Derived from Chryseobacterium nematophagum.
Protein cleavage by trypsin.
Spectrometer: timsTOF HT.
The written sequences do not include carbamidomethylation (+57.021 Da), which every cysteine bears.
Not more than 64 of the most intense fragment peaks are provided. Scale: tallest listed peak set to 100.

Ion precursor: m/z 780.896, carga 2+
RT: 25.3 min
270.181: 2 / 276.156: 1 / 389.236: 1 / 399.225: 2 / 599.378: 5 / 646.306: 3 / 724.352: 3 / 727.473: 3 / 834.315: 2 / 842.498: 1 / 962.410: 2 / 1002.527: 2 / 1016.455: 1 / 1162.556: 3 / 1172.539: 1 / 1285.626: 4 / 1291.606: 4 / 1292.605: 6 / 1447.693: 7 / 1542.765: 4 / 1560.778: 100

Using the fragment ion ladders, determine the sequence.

The 2+ precursor ion, m/z 780.896, has neutral mass 1559.777 Da.

y series | from C-terminus | start H2O + H+ (19.018):
y2 276.156: +257.138 = possibly E + K, or R + T (order not shown)
y3 389.236: +113.080 = L/I
y5 599.378: +210.142 = possibly L/I + P (order not shown)
y6 727.473: +128.095 = K
y7 842.498: +115.025 = D
y8 1002.527: +160.029 = C(+57.02)
y9 1162.556: +160.029 = C(+57.02)
y10 1291.606: +129.050 = E
y? 1447.693: +156.087 = possibly R, or G + V (order not shown)
Interval from the last y ion to the full peptide (MH+): 113.09 = L/I

From the N-terminus, the b series, with one proton (1.007) as its origin:
b2 270.181: +269.174 = possibly L/I + R (order not shown)
b3 399.225: +129.044 = E
b? 834.315: +435.090 = a stretch of undetermined residues
b? 962.410: +128.095 = K
b? 1172.539: +210.129 = possibly L/I + P (order not shown)
b? 1285.626: +113.087 = L/I
Interval from the last b ion to the full peptide (MH+ less H2O): 257.15 = possibly E + K, or R + T (order not shown)

What the steps support is L(156.087 Da)ECCDK(210.129 Da)L(257.138 Da); they leave the rest open. L is written for L/I.

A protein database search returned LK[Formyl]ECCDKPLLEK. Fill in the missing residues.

K[Formyl] accounts for the 156.087 gap (calc. 156.090).
PL accounts for the 210.129 gap (calc. 210.137).
EK accounts for the 257.138 gap (calc. 257.138).
Peptide mass: 1559.769 Da (calculated).

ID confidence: probable, 85%
Labelled peaks:
270.181 b2
276.156 y2
389.236 y3
399.225 b3
599.378 y5
646.306 y10(2+)
724.352 y11(2+)
727.473 y6
834.315 b6
842.498 y7
962.410 b7
1002.527 y8
1162.556 y9
1172.539 b9
1285.626 b10
1291.606 y10
1447.693 y11
1560.778 prec